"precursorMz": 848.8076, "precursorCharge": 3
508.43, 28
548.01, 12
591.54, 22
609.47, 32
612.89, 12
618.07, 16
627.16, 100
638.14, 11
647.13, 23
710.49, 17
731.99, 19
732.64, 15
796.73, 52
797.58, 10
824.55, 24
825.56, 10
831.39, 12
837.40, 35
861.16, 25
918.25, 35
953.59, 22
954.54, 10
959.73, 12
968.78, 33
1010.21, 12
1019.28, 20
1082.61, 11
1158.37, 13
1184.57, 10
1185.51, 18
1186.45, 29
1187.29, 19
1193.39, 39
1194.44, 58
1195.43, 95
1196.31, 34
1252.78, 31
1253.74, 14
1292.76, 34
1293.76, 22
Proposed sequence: (+304.21)-NK(+304.21)ENSAPLEENTTGK(+304.21) 0.99
Calculated mass: 2543.4013 Da
Intensity explained: 60%
Cleavages seen: 9 of 14
Source protein: Zinc finger protein 131 (ZNF131, P52739)
Protein's organism: Homo sapiens
Fragment ions: 508.43 y2 | 548.01 b4^2 | 591.54 b5^2 | 609.47 y3 | 627.16 b6^2 | 638.14 y9-18^2 | 647.13 y9^2 | 710.49 y4 | 731.99 b8^2 | 796.73 b9^2 | 824.55 y5 | 825.56 y5 isotope | 861.16 b10^2 | 918.25 b11^2 | 953.59 y6 | 954.54 y6 isotope | 959.73 b12-18^2 | 968.78 b12^2 | 1010.21 b13-18^2 | 1019.28 b13^2 | 1082.61 y7 | 1252.78 b6 | 1253.74 b6 isotope | 1292.76 y9 | 1293.76 y9 isotope

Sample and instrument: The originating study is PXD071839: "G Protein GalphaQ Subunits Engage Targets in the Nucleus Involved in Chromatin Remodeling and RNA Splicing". Origin (species): Homo sapiens. Sample details: strain: HEK293A; material: cells; extract: streptavidin pulldown of biotinylated proteins; multiplexed conditions: Galphaq(Q209L)-TurboID, Galphaq(wild type)-TurboID, TurboID-CaaX control. Proteolytic enzyme: trypsin. Tandem mass spectra were obtained on Orbitrap Fusion by means of CID fragmentation. MS2 resolution: low (0.5 m/z tolerance).